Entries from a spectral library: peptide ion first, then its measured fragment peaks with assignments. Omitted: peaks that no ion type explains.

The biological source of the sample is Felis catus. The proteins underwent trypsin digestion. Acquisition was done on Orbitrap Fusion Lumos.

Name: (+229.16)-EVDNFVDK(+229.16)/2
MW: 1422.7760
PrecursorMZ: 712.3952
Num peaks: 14
120.08 11 F immonium
230.17 100 tag ion
331.22 11 a1
359.21 18 b1
376.27 77 y1
458.28 9 b2
491.30 8 y2
573.30 30 b3
703.88 12 p-NH3²⁺
834.42 14 b5
851.47 25 y5
933.48 12 b6
966.50 12 y6
1048.50 29 b7
Confidence: 0.99